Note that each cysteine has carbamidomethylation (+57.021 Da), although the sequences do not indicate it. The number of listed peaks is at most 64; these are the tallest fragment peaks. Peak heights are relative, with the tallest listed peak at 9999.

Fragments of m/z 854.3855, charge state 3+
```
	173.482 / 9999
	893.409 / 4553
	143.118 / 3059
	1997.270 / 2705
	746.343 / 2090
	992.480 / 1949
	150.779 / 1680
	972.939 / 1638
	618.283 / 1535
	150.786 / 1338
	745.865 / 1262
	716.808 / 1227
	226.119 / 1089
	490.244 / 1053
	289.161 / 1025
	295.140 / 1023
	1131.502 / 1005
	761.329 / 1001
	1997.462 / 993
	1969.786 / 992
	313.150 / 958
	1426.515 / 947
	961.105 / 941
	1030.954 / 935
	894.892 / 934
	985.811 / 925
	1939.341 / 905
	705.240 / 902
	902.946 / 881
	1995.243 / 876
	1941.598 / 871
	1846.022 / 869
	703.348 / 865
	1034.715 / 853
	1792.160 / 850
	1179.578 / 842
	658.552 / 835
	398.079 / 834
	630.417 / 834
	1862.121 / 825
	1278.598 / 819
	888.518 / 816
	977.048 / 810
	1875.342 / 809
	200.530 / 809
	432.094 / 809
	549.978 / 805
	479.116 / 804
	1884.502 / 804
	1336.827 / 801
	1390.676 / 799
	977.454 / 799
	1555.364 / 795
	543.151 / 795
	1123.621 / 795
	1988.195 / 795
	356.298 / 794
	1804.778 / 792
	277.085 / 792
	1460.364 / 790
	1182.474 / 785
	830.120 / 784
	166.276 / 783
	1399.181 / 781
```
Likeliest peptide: GLETTDGVM(+15.99)ESPQSVVFQEAENR and a sodium ion in place of a proton (+21.982 Da), position not fixed by the fragments
Confidence: 0.40
Other candidates: -
Marked peaks: 289.16 = y2, 618.28 = y5, 746.34 = y6, 893.41 = y7, 992.48 = y8, 745.87 = y13++, 894.89 = y15++, 972.94 = y17++, 1131.50 = y20++, 143.12 = a2, 295.14 = internal SPQ-H2O, 313.15 = internal SPQ

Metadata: This one is from Chlamydomonas reinhardtii. Enzyme: trypsin. Spectra were recorded on Orbitrap Fusion using HCD fragmentation.